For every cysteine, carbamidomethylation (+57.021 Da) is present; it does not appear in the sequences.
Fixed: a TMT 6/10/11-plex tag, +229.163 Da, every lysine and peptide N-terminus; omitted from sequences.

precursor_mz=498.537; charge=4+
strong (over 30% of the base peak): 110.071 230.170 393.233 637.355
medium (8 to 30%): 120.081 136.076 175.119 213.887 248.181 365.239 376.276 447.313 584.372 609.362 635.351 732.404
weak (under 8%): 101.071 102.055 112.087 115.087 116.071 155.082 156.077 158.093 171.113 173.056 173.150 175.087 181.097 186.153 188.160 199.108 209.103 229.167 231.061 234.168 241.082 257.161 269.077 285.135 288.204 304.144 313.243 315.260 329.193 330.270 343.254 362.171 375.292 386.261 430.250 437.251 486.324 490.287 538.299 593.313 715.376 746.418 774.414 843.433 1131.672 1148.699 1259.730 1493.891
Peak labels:
175.119	y1+ +R
437.251	y3+ +YV
538.299	y4+ +T
635.351	y5+ +P
732.404	y6+ +P
609.362	y8++ +KQ
393.233	b1+ +Y
490.287	b2+ +P
637.355	b3+ +F
774.414	b4+ +H
1131.672	b5+ +K
1259.730	b6+ +Q
158.093	y1-NH3+
257.161	y2-NH3+
715.376	y6-NH3+
843.433	y7-NH3+
365.239	a1+
746.418	a4+
171.113	internal PT-CO
181.097	internal PT-H2O
199.108	internal PT
285.135	internal FH
362.171	internal PTY
486.324	internal KQ
101.071	imm Q
110.071	imm H
112.087	imm R-NH3
120.081	imm F
136.076	imm Y
230.170	cleaved tag
Candidate peptides:
- YPFHKQPPTYVR: high, 99%
Modified residues: only the fixed ones
Elemental formula: C90[13C]8H145N21[15N]2O21
Intensity explained: 74%
Backbone bonds with an ion: 10 of 11
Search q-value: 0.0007
Protein: Lipase maturation factor 2 (LMF2, Q9BU23)
Protein positions: 547-558
Protein's organism: Homo sapiens
Measured neutral mass: 1990.119 Da

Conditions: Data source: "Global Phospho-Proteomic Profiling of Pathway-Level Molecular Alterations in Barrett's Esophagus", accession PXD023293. The sample material stems from Homo sapiens. Sample details: material: esophageal biopsy; multiplexed: Barrett's esophagus, paired adjacent normal and non-Barrett's control biopsies. Digestion protease: trypsin. These spectra were measured on Q Exactive HF-X. Fragments with a clear isotope pattern were recalculated as singly charged ions.